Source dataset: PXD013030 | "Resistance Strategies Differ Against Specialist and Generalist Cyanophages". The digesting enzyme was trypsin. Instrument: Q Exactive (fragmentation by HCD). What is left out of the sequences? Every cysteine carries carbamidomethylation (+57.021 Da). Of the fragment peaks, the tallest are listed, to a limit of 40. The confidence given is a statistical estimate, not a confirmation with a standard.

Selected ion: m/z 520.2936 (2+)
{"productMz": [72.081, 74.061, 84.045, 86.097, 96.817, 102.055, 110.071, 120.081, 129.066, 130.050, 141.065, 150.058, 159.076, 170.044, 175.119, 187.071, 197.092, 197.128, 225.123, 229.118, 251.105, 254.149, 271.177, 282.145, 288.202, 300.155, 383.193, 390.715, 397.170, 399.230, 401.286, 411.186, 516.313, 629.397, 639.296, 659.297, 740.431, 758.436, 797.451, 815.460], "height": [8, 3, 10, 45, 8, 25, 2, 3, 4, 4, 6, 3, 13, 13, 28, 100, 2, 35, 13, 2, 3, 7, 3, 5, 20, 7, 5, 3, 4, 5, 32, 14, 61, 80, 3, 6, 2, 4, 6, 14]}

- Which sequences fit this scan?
  [Gln->pyro-Glu]-QIGELDLLR, 99%

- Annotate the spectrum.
  internal GE 187.071
y5 629.397
y4 516.313
imm. L/I 86.097
a2 197.128
y3 401.286
y1 175.119
imm. E 102.055
y2 288.202
b4 411.186
y7 815.460
b2 225.123
internal GE-CO 159.076
a1 84.045
a3 254.149
internal IGE 300.155
y7-H2O 797.451
a4 383.193
b3 282.145
y7-H2O++ 399.230
y6 758.436
b6 639.296
y2-NH3 271.177
y6-H2O 740.431
internal LD 229.118

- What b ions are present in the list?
  b2, b3, b4 and b6.